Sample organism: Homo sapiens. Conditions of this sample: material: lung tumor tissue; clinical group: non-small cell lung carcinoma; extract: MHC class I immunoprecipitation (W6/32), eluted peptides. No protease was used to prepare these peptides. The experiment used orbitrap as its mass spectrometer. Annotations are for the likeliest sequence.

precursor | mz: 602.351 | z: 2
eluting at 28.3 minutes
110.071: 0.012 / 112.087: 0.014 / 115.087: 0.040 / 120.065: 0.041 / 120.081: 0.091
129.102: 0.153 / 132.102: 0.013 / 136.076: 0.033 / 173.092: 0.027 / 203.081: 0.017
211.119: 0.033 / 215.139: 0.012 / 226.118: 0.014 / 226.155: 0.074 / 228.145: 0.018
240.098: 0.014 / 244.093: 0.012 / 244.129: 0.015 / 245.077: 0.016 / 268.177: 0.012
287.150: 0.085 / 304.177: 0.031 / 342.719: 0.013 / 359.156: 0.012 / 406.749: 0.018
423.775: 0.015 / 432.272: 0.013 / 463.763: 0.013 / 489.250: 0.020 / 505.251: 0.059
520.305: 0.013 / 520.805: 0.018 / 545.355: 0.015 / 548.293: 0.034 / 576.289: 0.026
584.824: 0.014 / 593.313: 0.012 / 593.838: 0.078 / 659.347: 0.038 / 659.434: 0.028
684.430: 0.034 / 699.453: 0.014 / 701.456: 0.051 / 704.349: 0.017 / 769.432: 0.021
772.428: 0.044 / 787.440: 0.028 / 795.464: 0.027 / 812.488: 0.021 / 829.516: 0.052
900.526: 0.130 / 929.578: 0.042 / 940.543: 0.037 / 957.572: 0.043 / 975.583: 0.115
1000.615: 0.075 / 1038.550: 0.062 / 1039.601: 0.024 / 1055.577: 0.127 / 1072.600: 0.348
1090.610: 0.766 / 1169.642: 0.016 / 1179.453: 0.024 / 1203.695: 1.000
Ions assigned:
y(1) +L	132.102
y(5)	659.347
y(6) +L	772.428
y(7) +K	900.526
b(2) +FR	304.177
b(3) +K	432.272
b(4) +L	545.355
b(5) +R	701.456
b(6) +Q	829.516
b(7) +Q	957.572
b(8) +D	1072.600
y(8)-NH3	1039.601
y(8)-NH3(2+)	520.305
b(2)-NH3	287.150
b(5)-NH3	684.430
b(5)-NH3(2+)	342.719
b(6)-NH3	812.488
b(6)-NH3(2+)	406.749
b(7)-NH3	940.543
b(8)-NH3	1055.577
a(7)	929.578
precursor-NH3(2+)	593.838
precursor	1203.695
immonium R-NH3	112.087
immonium F	120.081
Rank 1: FRKLRQQDL (99%)
Formula: C53H90N18O14; Theoretical neutral mass: 1202.6884 Da; Intensity explained: 55%; Cleavages seen: 7 of 8; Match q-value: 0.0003; From protein: Cell division cycle 5-like protein (CDC5L, Q99459); Position in protein: 239-247; Protein's organism: Homo sapiens; Neutral mass: 1202.687 Da; Order not shown by the fragments: F1-R2